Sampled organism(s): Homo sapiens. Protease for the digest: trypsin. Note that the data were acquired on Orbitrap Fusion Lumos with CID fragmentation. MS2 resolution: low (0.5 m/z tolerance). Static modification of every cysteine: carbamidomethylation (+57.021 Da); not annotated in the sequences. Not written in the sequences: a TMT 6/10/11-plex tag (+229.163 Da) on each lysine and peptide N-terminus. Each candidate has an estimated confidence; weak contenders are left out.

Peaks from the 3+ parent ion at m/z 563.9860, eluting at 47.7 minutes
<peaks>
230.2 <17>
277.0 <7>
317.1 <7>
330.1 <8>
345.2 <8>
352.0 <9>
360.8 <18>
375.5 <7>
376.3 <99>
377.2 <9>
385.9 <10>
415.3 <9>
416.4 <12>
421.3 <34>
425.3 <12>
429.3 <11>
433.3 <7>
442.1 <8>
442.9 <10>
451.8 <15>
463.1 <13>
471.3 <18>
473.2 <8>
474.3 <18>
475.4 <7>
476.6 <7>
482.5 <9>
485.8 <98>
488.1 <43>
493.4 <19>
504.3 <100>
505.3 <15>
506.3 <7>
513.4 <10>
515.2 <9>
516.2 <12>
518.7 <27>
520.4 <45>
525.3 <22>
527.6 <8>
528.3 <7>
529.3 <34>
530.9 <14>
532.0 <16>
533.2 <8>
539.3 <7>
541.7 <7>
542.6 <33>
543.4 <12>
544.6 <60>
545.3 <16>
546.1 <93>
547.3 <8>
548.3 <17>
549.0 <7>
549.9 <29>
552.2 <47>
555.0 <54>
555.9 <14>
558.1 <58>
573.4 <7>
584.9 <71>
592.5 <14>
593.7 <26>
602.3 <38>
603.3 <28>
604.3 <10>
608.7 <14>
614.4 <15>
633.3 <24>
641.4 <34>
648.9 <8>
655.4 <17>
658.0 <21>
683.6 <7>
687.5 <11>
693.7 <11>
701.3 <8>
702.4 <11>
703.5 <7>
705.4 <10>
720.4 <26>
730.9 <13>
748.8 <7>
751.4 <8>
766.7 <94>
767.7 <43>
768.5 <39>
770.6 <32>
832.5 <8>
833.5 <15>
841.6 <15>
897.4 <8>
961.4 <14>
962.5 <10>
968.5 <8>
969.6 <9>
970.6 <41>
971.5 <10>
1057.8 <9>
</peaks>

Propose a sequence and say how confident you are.
QLAVEAESEQK
Estimated confidence: 0.99
Also possible: none

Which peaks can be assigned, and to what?
317.1 = y3^2, 360.8 = y4^2, 376.3 = y1, 377.2 = y1+i, 385.9 = b5^2, 421.3 = b6^2, 425.3 = y5^2, 471.3 = b2, 485.8 = b7^2, 504.3 = y2, 505.3 = y2+i, 520.4 = b8-H2O^2, 525.3 = y7^2 or b3-NH3, 529.3 = b8^2, 558.1 = p-H2O^3, 584.9 = b9-H2O^2, 633.3 = y3, 641.4 = b4, 658.0 = b10^2 or y10-H2O^2, 702.4 = y4-H2O, 720.4 = y4, 770.6 = b5, 841.6 = b6, 970.6 = b7, 971.5 = b7+i

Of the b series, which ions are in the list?
b2, b4, b5, b6, b7 and b8.

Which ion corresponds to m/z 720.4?
That's y4 at m/z 720.4, in other words the last 4 residues (SEQK), charge 1+.

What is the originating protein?
Coatomer subunit beta' (COPB2, P35606), residues 659 to 669.